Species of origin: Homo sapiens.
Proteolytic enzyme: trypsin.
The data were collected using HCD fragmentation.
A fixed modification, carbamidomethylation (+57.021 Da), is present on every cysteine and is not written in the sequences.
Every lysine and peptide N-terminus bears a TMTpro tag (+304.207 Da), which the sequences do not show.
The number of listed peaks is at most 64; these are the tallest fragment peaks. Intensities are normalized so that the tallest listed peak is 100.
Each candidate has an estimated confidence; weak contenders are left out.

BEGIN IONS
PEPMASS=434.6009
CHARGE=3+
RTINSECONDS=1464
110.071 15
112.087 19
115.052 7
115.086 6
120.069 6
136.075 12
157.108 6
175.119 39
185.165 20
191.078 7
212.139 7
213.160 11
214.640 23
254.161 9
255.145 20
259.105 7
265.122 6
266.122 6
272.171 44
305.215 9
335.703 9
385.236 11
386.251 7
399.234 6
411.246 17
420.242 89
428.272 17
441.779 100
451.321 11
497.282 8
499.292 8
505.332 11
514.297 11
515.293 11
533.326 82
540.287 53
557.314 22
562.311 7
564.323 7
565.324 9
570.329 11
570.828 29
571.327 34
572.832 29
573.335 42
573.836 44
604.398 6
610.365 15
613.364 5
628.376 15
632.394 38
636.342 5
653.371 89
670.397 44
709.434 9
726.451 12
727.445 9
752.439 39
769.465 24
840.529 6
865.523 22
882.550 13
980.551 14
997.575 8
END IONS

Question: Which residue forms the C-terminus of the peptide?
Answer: Arginine, R.

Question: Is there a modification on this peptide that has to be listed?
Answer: No modifications to list.

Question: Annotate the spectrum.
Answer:
ion	m/z
y7++	441.779
b1+	420.242
y5-NH3+	653.371
b2+	533.326
y4-NH3+	540.287
y5+	670.397
y2+	272.171
y1+	175.119
y6-NH3+	752.439
b3+	632.394
y6+	769.465
y3++	214.640
y4+	557.314
y7-NH3+	865.523
internal-LV-CO	185.165
y2-NH3+	255.145
Imm-R-NH3	112.087
y3+	428.272
y3-NH3+	411.246
y7+	882.550
internal-LV	213.160
a2+	505.332
y6++	385.236
y2-H2O+	254.161
y5++	335.703
whole tag	305.215
a3+	604.398
internal-IER	399.234
y1-H2O+	157.108

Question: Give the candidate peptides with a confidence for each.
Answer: DLVIERPR, probability 99%

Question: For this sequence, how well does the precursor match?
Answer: The m/z calculates to 434.6002, so the error is +1.6 ppm.

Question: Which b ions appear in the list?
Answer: b1, b2 and b3.

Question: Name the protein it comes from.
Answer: Protein PRRC2C (PRRC2C, Q9Y520), residues 1145 to 1152.

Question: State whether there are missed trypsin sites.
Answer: Missed cleavages: none.